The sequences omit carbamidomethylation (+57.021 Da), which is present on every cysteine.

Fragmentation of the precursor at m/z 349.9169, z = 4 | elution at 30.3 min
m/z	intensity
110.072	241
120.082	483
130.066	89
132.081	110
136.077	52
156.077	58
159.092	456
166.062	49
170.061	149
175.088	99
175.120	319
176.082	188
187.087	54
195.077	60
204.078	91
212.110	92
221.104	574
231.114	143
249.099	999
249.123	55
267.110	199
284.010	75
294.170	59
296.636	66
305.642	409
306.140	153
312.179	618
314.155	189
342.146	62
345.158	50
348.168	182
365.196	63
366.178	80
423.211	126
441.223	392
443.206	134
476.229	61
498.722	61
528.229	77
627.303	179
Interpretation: EHVQEFWEHR (0.99)
PTMs: none; Formula: C63H85N19O18; Calculated mass: 1395.6320 Da; Matched intensity: 70%; Protein: Sulfotransferase 4A1 (SULT4A1, Q9BR01); Position in protein: 177-186; Neutral mass: 1395.638 Da; Residues the ladder does not order: E1-H2, Q4-F6
Assigned peaks: 175.120 -> y1; 312.179 -> y2; 441.223 -> y3; 627.303 -> y4; 314.155 -> y4^2; 267.110 -> b2; 366.178 -> b3; 294.170 -> y2-18; 423.211 -> y3-18; 212.110 -> y3-18^2; 305.642 -> y4-17^2; 443.206 -> y6-18^2; 249.099 -> b2-18; 348.168 -> b3-18; 476.229 -> b4-18; 365.196 -> int(HVQ); 110.072 -> immonium H; 120.082 -> immonium F; 159.092 -> immonium W

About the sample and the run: This one is from Homo sapiens. These are HCD spectra.